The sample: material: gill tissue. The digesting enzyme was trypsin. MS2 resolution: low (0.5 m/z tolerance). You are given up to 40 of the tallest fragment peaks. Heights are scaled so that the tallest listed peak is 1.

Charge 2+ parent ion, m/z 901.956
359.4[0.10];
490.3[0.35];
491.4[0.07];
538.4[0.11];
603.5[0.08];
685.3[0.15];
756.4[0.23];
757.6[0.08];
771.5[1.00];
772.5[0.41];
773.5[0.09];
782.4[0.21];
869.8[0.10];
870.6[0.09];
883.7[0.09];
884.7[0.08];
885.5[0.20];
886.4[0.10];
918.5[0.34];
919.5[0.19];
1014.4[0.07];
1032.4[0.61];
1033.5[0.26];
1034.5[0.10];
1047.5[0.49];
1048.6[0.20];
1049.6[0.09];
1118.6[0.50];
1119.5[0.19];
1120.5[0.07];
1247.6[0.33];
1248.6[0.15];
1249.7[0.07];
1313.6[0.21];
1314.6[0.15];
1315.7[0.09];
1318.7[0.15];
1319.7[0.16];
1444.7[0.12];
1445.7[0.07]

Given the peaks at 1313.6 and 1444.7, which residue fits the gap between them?
Subtraction gives 131.1, which matches the residue mass of methionine (M) (131.0).

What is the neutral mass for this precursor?
Subtract 1.00728 from the m/z and multiply the result by 2: 1801.897 Da.

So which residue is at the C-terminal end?
Arginine, i.e. R.

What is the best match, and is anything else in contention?
EIELAEAEM(ox)PALMALR
Conf.: 99%
Other candidates: none found

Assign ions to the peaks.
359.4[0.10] [y3];
490.3[0.35] [y4];
491.4[0.07] [y4 isotope];
538.4[0.11] [b5-H2O];
603.5[0.08] [y5];
685.3[0.15] [b6];
756.4[0.23] [b7];
757.6[0.08] [b7 isotope];
771.5[1.00] [y7];
772.5[0.41] [y7 isotope];
773.5[0.09] [unknown];
782.4[0.21] [unknown];
869.8[0.10] [unknown];
870.6[0.09] [unknown];
883.7[0.09] [unknown];
884.7[0.08] [unknown];
885.5[0.20] [b8];
886.4[0.10] [b8 isotope];
918.5[0.34] [y8];
919.5[0.19] [y8 isotope];
1014.4[0.07] [b9-H2O];
1032.4[0.61] [b9];
1033.5[0.26] [b9 isotope];
1034.5[0.10] [unknown];
1047.5[0.49] [y9];
1048.6[0.20] [y9 isotope];
1049.6[0.09] [unknown];
1118.6[0.50] [y10];
1119.5[0.19] [y10 isotope];
1120.5[0.07] [unknown];
1247.6[0.33] [y11];
1248.6[0.15] [y11 isotope];
1249.7[0.07] [unknown];
1313.6[0.21] [b12];
1314.6[0.15] [b12 isotope];
1315.7[0.09] [unknown];
1318.7[0.15] [y12];
1319.7[0.16] [unknown];
1444.7[0.12] [b13];
1445.7[0.07] [b13 isotope]